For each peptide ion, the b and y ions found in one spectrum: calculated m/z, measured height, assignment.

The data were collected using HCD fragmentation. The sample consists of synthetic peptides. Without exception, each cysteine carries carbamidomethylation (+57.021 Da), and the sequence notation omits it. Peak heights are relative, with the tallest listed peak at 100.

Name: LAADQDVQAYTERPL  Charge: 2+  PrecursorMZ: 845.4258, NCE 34
185.128:100 "b2+"
229.155:30 "y2+"
256.166:20 "b3+"
371.193:22 "b4+"
385.256:34 "y3+"
499.251:5 "b5+"
514.298:18 "y4+"
614.278:12 "b6+"
615.346:53 "y5+"
713.346:3 "b7+"
778.409:54 "y6+"
841.405:2 "b8+"
849.446:73 "y7+"
912.442:1 "b9+"
977.505:90 "y8+"
1076.573:47 "y9+"
1191.600:46 "y10+"
1319.659:24 "y11+"
1434.686:22 "y12+"
1461.697:3 "b13+"
1505.723:15 "y13+"
1576.760:4 "y14+"

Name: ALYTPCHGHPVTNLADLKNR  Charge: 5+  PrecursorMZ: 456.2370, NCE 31
175.119:11 "y1+"
185.128:35 "b2+"
209.132:3 "y3++"
265.674:72 "y4++"
289.162:24 "y2+"
323.188:7 "y5++"
358.706:9 "y6++"
414.238:31 "y11+++"
415.248:7 "y7++"
417.257:34 "y3+"
449.239:3 "b4+"
472.270:5 "y8++"
478.932:2 "y13+++"
522.793:36 "y9++"
524.618:13 "y14+++"
530.341:28 "y4+"
546.292:3 "b5+"
572.328:9 "y10++"
577.962:20 "y15+++"
610.313:100 "y16+++"
620.854:47 "y11++"
643.995:15 "y17+++"
645.368:51 "y5+"
689.383:5 "y12++"
716.405:46 "y6+"
717.894:11 "y13++"
724.841:3 "b13++"
786.424:15 "y14++"
829.489:10 "y7+"
866.439:6 "y15++"
914.965:4 "y16++"
943.532:10 "y8+"
1044.580:19 "y9+"
1143.648:2 "y10+"
1240.701:6 "y11+"

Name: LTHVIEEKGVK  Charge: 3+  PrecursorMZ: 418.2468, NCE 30
147.113:16 "y1+"
152.105:4 "y3++"
215.139:15 "b2+"
216.152:3 "y4++"
246.181:2 "y2+"
280.674:17 "y5++"
303.203:19 "y3+"
345.195:2 "y6++"
347.200:28 "b6++"
352.198:16 "b3+"
401.737:9 "y7++"
411.721:1 "b7++"
431.298:10 "y4+"
451.266:35 "b4+"
451.271:35 "y8++"
504.280:3 "b9++"
519.801:100 "y9++"
553.814:5 "b10++"
560.340:9 "y5+"
564.350:6 "b5+"
570.325:62 "y10++"
689.383:19 "y6+"
693.393:8 "b6+"
802.467:26 "y7+"
822.436:3 "b7+"
901.535:17 "y8+"

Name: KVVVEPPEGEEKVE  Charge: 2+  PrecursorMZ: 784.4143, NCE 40
148.060:14 "y1+"
228.171:34 "b2+"
247.129:13 "y2+"
327.239:44 "b3+"
375.224:28 "y3+"
375.231:28 "b7++"
426.307:19 "b4+"
458.717:5 "y8++"
504.266:12 "y4+"
507.243:9 "y9++"
555.350:26 "b5+"
633.309:2 "y5+"
652.403:5 "b6+"
690.330:11 "y6+"
819.373:5 "y7+"
878.498:3 "b8+"
916.426:24 "y8+"
935.520:2 "b9+"
1013.479:100 "y9+"
1064.562:5 "b10+"
1142.521:2 "y10+"
1193.605:5 "b11+"
1340.658:1 "y12+"

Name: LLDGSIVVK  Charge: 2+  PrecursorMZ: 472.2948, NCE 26
147.113:3 "y1+"
227.175:21 "b2+"
246.181:4 "y2+"
342.202:3 "b3+"
345.250:3 "y3+"
415.753:3 "y8++"
458.334:1 "y4+"
486.256:1 "b5+"
545.366:1 "y5+"
599.340:1 "b6+"
602.387:13 "y6+"
698.408:1 "b7+"
717.414:100 "y7+"
830.498:21 "y8+"

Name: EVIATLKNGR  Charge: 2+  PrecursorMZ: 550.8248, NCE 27
175.119:13 "y1+"
229.118:51 "b2+"
232.140:13 "y2+"
342.202:20 "b3+"
344.709:8 "y6++"
346.183:9 "y3+"
380.227:28 "y7++"
413.239:6 "b4+"
436.769:100 "y8++"
474.278:26 "y4+"
486.303:11 "y9++"
587.362:21 "y5+"
627.371:6 "b6+"
688.410:46 "y6+"
759.447:70 "y7+"
872.531:53 "y8+"

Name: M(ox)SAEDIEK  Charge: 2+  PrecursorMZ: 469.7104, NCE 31
147.113:100 "y1+"
276.155:20 "y2+"
306.112:11 "b3+"
504.266:38 "y4+"
633.309:53 "y5+"
704.346:44 "y6+"
791.378:54 "y7+"

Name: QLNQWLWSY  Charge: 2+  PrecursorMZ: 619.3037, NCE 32
182.081:100 "y1+"
242.150:12 "b2+"
269.113:89 "y2+"
356.193:30 "b3+"
484.251:13 "b4+"
670.331:19 "b5+"
783.415:36 "b6+"

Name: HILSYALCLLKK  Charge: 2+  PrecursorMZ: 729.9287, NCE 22
147.113:9 "y1+"
251.150:96 "b2+"
275.208:10 "y2+"
364.234:14 "b3+"
388.292:3 "y3+"
451.266:7 "b4+"
501.376:4 "y4+"
592.828:4 "b10++"
614.330:3 "b5+"
661.399:23 "y11++"
661.407:23 "y5+"
685.367:8 "b6+"
774.491:4 "y6+"
798.451:5 "b7+"
845.528:10 "y7+"
958.482:3 "b8+"
1008.591:8 "y8+"
1071.566:5 "b9+"
1095.623:20 "y9+"
1184.650:21 "b10+"
1208.707:100 "y10+"
1312.745:5 "b11+"